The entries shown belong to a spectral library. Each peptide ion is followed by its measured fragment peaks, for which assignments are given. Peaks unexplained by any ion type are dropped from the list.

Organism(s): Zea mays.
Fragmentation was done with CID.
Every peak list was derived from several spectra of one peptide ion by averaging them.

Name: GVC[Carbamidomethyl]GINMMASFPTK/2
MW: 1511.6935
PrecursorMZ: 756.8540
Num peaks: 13
317.12 27 b3
345.21 51 y3
374.14 19 b4
492.27 23 y4
579.30 28 y5
601.25 25 b6
650.34 31 y6
678.80 100 y12 2+
732.30 38 b7
781.38 41 y7
912.42 39 y8
1026.46 84 y9
1196.57 40 y11
ID confidence: 0.99

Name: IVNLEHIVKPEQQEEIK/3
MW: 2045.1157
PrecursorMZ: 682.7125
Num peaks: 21
214.11 12 int VN
501.25 17 y4-NH3
523.82 14 b9 2+
564.78 12 y9 2+
611.98 11 y15 3+
612.32 22 y15 3+ isotope
645.01 15 y16 3+
670.87 33 y11 2+
677.03 45 precursor-NH3 3+
739.39 39 y12 2+
741.30 12 int PEQQEE
774.39 11 y6
803.91 18 y13 2+
860.45 12 y14 2+
893.95 26 b15 2+
894.46 41 b15 2+ isotope
908.46 14 y15-H2O 2+
917.47 100 y15 2+
918.52 24 b8
967.01 26 y16 2+
1046.62 14 b9
ID confidence: 0.99

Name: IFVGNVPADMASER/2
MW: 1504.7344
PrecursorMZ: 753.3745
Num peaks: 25
233.16 6 a2
261.15 10 b2
342.21 4 b3-H2O
360.22 5 b3
370.20 4 int VGNV
417.24 3 b4
418.20 3 int FVGN
503.29 4 a5
514.26 9 b5-NH3
531.28 11 b5
593.26 7 y5
602.36 8 a6
613.33 10 b6-NH3
623.29 6 y12 2+
630.35 22 b6
696.82 4 y13 2+
708.29 4 y6
744.36 4 precursor-H2O 2+
779.32 5 y7
859.35 3 y8-NH3
876.38 100 y8
975.44 11 y9
1089.49 7 y10
1146.51 20 y11
1245.58 8 y12
ID confidence: 0.99

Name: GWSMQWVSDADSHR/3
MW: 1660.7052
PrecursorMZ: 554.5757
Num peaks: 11
347.13 5 int SMQ
514.23 8 y4
585.27 7 y5
700.29 24 y6
709.80 14 y12 2+
770.30 9 y7-NH3
776.30 7 b6
787.33 100 y7
869.37 3 y8-NH3
886.39 51 y8
1072.46 21 y9
ID confidence: 0.99